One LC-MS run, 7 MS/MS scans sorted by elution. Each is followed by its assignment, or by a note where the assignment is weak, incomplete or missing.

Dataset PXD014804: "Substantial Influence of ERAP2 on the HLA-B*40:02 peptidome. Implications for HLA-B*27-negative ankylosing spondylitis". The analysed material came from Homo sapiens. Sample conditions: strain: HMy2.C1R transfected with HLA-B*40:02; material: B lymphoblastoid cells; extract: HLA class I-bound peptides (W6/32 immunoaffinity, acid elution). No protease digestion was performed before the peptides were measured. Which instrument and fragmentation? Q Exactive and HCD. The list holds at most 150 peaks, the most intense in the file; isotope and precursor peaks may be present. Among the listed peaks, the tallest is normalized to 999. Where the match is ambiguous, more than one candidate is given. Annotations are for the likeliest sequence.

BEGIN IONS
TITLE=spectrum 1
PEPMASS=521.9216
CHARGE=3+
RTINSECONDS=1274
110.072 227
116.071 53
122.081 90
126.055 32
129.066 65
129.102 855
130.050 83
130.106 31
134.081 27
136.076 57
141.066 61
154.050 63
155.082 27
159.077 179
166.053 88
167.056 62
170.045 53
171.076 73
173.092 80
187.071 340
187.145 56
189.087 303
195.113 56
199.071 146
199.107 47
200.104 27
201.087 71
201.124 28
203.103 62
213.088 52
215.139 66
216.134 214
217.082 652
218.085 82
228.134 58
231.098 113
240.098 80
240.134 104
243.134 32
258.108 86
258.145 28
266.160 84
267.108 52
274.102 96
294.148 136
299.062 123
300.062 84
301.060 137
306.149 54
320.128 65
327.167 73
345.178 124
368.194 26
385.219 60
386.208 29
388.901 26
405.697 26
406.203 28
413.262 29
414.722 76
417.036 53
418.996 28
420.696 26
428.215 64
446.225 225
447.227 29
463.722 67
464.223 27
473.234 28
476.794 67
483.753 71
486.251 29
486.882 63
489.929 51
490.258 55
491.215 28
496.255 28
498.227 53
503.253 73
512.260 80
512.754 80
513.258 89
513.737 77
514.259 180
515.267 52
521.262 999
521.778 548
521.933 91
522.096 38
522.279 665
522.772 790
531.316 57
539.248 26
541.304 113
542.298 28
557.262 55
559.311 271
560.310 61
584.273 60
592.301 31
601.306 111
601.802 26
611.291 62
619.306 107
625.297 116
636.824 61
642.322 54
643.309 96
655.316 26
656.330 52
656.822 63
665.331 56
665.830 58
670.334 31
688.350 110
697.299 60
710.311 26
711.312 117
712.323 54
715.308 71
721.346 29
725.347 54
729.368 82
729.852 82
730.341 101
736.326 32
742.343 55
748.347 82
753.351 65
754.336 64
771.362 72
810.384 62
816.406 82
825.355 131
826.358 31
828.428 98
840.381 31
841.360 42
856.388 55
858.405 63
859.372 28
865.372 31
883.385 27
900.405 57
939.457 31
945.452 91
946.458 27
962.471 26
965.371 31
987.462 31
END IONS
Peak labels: -
Possible sequences: unidentified

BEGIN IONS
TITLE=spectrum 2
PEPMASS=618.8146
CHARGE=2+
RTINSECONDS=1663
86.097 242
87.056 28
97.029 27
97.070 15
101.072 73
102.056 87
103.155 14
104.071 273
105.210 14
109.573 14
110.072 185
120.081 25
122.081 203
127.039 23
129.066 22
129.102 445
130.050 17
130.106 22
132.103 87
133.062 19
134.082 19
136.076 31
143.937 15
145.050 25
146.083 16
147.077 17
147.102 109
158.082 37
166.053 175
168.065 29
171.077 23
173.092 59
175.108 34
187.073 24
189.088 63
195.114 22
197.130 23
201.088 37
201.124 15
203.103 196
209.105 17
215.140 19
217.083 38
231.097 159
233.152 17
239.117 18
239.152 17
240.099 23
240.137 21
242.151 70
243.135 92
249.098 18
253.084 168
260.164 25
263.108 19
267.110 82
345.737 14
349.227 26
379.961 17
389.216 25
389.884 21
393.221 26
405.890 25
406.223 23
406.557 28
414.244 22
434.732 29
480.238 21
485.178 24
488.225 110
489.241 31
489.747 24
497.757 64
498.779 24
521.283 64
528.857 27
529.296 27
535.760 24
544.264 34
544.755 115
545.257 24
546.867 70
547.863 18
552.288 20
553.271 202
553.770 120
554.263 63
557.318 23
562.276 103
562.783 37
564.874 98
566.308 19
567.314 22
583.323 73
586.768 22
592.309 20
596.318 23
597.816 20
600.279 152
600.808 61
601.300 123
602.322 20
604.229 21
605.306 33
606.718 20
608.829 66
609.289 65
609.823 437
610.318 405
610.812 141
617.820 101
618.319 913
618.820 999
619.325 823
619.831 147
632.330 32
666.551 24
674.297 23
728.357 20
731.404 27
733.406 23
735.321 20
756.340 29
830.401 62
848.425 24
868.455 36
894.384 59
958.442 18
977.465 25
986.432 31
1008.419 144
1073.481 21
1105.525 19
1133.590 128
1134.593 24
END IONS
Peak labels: 132.103: y1 +I, 260.164: y2 +Q, 632.330: y5 +KDE, 731.404: y6 +V, 868.455: y7 +H, 434.732: y7^2, 498.779: y8^2 +K, 605.306: b5, 733.406: b6 +K, 848.425: b7 +D, 977.465: b8 +E, 489.241: b8^2, 1105.525: b9 +Q, 553.271: b9^2, 242.151: y2-H2O, 243.135: y2-NH3, 488.225: b4-H2O, 480.238: b8-H2O^2, 544.264: b9-H2O^2, 544.755: b9-NH3^2, 618.820: parent^2, 86.097: immonium L/I, 101.072: immonium Q, 102.056: immonium E, 110.072: immonium H, 545.257: b9-NH3^2 M+1, 553.770: b9^2 M+1, 619.325: parent^2 M+1, 619.831: parent^2 M+2
Possible sequences: {"(pyro)-QEKHVKDEQI": "98%"}
Calculated monoisotopic mass: 1235.6146 Da; Backbone bonds with an ion: 8 of 9; Taxon: Homo sapiens
Another precursor seems to contribute: TENGYAHNVSM(ox), 2+, precursor 619.76. Ions: 166.053: y1, 231.097: b2, 253.084: y2, 674.297: y6, 894.384: y8, 986.432: b9, 1008.419: y9

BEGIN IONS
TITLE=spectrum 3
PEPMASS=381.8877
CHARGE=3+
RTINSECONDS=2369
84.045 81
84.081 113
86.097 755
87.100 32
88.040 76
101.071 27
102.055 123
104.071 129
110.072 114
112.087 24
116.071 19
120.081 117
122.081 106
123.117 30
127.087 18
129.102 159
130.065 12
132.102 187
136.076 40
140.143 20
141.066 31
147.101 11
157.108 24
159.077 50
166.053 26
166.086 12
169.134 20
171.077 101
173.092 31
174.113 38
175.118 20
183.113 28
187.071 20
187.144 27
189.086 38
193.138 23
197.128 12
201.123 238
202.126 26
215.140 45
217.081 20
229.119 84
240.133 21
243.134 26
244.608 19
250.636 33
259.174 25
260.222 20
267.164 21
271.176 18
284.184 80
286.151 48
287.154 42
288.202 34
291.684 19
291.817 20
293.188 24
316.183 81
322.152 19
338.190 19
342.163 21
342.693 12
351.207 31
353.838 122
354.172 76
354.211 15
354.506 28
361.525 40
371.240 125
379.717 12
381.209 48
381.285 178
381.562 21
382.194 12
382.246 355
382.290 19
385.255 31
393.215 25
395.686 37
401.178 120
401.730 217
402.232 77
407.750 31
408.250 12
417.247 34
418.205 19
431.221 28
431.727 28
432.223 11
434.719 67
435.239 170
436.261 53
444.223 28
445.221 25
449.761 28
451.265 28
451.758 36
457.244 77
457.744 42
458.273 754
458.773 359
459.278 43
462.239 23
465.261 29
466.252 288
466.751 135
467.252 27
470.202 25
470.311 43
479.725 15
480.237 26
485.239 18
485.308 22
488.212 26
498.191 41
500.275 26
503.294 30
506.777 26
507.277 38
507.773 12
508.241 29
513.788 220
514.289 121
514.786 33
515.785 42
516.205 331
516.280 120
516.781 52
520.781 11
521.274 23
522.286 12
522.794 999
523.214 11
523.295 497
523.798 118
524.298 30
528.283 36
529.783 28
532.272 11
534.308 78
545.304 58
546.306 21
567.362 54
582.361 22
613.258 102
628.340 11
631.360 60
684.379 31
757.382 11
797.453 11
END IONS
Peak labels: -
Possible sequences: not identified
Part of the spectrum fits: REDDPVRM(ox)L, 3+, precursor 382.86. Ions: 132.102: y1, 286.151: b2, 401.178: b3, 435.239: y3, 516.205: b4, 534.308: y4, 613.258: b5, 631.360: y5

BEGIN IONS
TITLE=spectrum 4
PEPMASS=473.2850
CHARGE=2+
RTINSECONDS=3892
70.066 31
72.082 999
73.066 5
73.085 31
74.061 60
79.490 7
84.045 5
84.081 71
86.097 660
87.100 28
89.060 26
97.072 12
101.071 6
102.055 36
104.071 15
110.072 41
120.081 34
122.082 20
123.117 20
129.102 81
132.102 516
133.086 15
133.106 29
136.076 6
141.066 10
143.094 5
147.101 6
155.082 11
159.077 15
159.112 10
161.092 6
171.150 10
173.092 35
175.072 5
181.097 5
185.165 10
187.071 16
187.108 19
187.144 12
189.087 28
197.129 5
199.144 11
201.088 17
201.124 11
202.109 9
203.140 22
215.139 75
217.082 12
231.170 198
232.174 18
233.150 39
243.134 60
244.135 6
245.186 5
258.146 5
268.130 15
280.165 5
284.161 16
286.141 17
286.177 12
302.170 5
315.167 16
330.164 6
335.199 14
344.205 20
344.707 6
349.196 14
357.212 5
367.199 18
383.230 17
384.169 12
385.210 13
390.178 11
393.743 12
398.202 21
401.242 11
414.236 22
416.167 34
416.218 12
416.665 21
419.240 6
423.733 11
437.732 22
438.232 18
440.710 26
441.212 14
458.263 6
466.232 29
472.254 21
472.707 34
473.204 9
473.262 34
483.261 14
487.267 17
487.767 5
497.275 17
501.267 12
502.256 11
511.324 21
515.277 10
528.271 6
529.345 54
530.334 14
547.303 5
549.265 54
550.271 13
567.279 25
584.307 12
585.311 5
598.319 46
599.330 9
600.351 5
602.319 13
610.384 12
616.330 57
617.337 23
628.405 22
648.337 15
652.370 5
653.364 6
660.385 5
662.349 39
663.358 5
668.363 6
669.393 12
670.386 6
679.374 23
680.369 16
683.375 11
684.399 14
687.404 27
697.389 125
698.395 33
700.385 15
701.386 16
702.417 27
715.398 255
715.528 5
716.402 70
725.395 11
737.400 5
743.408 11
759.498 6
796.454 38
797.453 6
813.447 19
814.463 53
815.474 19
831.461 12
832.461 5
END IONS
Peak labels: -
Possible sequences: unknown

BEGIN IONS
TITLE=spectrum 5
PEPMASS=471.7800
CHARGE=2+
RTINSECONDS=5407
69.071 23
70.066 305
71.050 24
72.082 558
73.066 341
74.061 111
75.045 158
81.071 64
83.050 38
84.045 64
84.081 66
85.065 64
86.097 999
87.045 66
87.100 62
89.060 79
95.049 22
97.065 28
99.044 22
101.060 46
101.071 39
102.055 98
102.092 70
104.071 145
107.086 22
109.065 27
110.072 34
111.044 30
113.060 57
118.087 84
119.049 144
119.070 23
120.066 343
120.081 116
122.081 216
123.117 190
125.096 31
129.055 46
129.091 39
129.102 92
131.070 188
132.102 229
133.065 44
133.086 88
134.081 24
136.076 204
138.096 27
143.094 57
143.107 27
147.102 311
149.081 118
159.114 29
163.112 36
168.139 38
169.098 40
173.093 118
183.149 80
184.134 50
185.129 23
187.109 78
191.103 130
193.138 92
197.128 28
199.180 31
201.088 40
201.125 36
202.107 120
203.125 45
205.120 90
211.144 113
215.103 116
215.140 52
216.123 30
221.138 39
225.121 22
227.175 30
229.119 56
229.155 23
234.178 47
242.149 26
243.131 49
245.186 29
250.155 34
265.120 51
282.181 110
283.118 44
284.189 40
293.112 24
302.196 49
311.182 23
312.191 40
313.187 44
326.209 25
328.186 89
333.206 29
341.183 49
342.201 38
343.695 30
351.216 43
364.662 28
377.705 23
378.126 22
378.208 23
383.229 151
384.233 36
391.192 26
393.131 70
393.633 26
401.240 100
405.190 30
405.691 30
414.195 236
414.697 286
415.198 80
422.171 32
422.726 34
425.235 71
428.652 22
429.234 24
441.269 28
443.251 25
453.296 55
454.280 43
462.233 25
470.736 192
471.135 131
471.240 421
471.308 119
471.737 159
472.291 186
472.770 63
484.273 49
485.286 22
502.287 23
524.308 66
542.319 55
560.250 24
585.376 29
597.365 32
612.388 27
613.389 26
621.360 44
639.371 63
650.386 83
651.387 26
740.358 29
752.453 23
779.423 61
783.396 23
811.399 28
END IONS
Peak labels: 120.066: y1 +T, 191.103: y2 +A, 401.240: y4 +PL, 502.287: y5 +T, 215.103: b2 +VD, 328.186: b3 +L, 441.269: b4 +L, 542.319: b5 +T, 639.371: b6 +P, 752.453: b7 +L, 102.055: y1-H2O, 173.093: y2-H2O, 383.229: y4-H2O, 484.273: y5-H2O, 597.365: y6-H2O, 524.308: b5-H2O, 621.360: b6-H2O, 187.109: a2, 282.181: internal-PLA, 312.191: internal-LTP, 342.201: internal-DLL, 443.251: internal-DLLT, 70.066: immonium P, 72.082: immonium V, 74.061: immonium T, 86.097: immonium L/I, 87.100: immonium L/I M+1, 384.233: y4-H2O M+1
Possible sequences: {"VDLLTPLAT": "95%"}
Calculated monoisotopic mass: 941.5433 Da; Backbone bonds with an ion: 7 of 8; Taxon: Homo sapiens

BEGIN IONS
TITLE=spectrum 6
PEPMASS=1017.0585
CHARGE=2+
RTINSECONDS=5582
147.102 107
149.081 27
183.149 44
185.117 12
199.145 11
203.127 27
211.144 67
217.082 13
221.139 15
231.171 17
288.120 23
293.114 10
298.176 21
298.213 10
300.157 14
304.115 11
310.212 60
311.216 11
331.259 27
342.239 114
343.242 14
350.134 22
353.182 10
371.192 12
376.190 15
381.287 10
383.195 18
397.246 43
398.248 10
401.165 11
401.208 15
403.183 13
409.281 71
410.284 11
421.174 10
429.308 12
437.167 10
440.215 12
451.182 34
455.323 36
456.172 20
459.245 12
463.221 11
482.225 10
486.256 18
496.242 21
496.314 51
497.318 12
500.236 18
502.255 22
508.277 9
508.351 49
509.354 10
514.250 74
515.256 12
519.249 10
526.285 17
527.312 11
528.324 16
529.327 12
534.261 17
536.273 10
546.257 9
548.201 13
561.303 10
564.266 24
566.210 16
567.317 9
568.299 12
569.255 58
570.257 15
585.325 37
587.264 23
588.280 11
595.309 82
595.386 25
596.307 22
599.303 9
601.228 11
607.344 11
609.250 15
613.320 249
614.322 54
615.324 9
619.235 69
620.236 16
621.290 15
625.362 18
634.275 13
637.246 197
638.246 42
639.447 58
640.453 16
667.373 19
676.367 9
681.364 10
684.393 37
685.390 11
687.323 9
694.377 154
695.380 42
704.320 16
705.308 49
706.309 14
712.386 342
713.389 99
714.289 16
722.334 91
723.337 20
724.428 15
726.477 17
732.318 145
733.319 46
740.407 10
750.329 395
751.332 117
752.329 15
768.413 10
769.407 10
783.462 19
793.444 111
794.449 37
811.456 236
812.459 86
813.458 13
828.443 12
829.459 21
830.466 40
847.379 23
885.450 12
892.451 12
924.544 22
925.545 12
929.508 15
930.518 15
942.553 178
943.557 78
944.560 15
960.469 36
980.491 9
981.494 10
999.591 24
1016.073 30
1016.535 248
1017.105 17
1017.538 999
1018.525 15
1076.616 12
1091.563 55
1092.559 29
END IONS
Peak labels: -
Possible sequences: no peptide assigned

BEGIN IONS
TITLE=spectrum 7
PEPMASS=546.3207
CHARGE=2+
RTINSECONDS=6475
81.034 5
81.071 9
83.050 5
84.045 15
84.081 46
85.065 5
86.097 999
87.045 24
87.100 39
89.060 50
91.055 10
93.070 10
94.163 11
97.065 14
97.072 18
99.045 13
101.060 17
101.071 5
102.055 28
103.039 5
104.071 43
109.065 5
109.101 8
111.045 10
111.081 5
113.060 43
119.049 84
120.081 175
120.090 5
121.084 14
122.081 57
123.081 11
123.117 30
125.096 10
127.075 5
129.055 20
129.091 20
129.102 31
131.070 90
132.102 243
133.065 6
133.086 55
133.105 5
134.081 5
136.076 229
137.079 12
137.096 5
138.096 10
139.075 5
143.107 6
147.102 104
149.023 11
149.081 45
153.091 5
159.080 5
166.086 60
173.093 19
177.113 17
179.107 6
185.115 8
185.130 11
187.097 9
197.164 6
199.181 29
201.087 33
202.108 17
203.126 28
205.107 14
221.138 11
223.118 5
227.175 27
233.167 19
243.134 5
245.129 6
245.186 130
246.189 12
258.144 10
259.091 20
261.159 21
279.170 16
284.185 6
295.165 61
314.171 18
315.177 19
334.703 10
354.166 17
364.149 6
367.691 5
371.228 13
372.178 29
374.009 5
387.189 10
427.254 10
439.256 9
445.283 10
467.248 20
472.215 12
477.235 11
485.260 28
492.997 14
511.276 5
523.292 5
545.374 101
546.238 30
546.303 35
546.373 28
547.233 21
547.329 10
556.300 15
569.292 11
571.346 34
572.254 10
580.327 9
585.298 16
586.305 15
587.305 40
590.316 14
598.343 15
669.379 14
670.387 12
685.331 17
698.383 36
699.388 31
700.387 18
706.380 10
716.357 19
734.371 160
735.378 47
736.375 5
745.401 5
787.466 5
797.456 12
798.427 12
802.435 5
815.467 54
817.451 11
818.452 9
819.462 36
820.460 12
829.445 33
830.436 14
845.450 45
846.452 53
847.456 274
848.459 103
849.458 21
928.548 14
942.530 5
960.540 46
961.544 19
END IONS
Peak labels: 132.102: y1 +L, 245.186: y2 +L, 258.144: b2 +KE, 387.189: b3 +E, 587.305: b5 +SL, 734.371: b6 +F, 367.691: b6^2, 847.456: b7 +L, 960.540: b8 +L, 227.175: y2-H2O, 569.292: b5-H2O, 716.357: b6-H2O, 829.445: b7-H2O, 830.436: b7-NH3, 942.530: b8-H2O, 706.380: a6, 819.462: a7, 233.167: internal-LF-CO, 259.091: internal-EE, 261.159: internal-LF, 477.235: internal-ESLF, 84.045: immonium E-H2O, 84.081: immonium K-NH3, 86.097: immonium L/I, 102.055: immonium E, 120.081: immonium F, 87.100: immonium L/I M+1, 121.084: immonium F M+1, 133.105: y1 M+1, 246.189: y2 M+1, 735.378: b6 M+1, 736.375: b6 M+2, 820.460: a7 M+1, 848.459: b7 M+1, 849.458: b7 M+2, 961.544: b8 M+1
Possible sequences: {"KEESLFLLL": "95%"}
Calculated monoisotopic mass: 1090.6274 Da; Backbone bonds with an ion: 6 of 8; Taxon: Homo sapiens